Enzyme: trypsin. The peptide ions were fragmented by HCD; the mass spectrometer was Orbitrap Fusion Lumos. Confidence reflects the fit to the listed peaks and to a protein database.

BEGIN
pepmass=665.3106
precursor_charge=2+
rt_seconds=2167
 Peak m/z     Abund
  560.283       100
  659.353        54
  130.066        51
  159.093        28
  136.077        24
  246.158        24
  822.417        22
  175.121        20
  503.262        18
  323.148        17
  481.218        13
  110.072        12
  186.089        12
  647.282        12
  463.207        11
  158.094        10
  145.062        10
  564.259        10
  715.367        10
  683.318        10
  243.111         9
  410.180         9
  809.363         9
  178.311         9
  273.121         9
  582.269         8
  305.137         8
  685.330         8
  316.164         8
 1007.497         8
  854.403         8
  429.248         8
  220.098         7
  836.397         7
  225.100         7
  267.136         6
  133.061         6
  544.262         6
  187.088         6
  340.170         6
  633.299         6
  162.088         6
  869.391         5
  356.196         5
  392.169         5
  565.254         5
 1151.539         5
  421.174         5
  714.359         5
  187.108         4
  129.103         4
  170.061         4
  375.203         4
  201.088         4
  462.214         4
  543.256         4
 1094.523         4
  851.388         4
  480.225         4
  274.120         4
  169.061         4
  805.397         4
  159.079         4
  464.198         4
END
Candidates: {"QGPDSERGGEAAR": 0.90}
PTMs: none
Monoisotopic mass: 1328.6069 Da
Cleavages seen: 5 of 12
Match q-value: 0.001
Neutral mass: 1328.607 Da
Order taken from the database: Q1-G2, P3-R7, G9-A11
Identified fragments: a2 at 158.094; b2-NH3 at 169.061; y1 at 175.121; b2 at 186.089; y2 at 246.158; y5 at 503.262; y6-NH3 at 543.256; y6 at 560.283; y11-NH3²⁺ at 564.259; b8-H2O at 809.363